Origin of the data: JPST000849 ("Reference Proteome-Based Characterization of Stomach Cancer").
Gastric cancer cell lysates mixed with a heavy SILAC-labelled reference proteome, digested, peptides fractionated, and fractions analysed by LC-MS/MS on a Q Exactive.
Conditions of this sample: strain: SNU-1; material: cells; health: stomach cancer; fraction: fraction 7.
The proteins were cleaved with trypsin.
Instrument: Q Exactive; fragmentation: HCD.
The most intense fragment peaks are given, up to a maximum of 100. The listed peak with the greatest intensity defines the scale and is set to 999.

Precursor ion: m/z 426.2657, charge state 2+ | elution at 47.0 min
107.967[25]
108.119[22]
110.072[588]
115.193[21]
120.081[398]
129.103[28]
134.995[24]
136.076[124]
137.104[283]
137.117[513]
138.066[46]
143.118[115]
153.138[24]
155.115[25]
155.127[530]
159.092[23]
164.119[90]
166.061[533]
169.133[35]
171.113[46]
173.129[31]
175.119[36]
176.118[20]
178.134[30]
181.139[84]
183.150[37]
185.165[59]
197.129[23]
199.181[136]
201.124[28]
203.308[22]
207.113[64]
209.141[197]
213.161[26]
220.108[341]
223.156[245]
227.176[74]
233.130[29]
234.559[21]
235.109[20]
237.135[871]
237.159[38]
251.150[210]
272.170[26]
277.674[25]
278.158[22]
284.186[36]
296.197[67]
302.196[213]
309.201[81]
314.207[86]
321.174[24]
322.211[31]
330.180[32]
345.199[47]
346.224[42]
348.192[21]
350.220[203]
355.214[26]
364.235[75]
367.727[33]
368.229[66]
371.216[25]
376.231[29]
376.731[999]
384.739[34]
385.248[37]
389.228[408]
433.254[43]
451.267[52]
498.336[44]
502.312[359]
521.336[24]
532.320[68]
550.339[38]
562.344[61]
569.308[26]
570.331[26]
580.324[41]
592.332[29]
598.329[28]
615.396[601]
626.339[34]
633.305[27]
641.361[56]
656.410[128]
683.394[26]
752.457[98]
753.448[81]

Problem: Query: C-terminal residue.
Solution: Lysine (K).

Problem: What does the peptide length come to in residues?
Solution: A total of 7 residues.

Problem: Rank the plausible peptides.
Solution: VHIISFK(+8.01) (high)

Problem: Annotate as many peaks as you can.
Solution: 110.072 (imm. H), 120.081 (imm. F), 137.117 (y1-H2O), 155.127 (y1), 173.129 (int IS-CO), 199.181 (int II-CO), 201.124 (int IS), 207.113 (int SF-CO), 209.141 (a2), 223.156 (int HI-CO), 227.176 (int II), 235.109 (int SF), 237.135 (b2), 251.150 (int HI), 284.186 (y2-H2O), 296.197 (int IIS-H2O), 302.196 (y2), 314.207 (int IIS), 330.180 (int ISF-H2O), 348.192 (int ISF), 350.220 (b3), 364.235 (int HII), 367.727 (y6-H2O²⁺), 371.216 (y3-H2O), 376.731 (y6²⁺), 389.228 (y3), 451.267 (int HIIS), 502.312 (y4), 532.320 (b5-H2O), 550.339 (b5), 615.396 (y5), 752.457 (y6)

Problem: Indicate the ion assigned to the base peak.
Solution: m/z 376.731 is identified as y6²⁺, representing the last 6 residues (HIISFK), charge 2+.

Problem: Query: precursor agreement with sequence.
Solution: +1.4 ppm, based on a calculated m/z of 426.2651.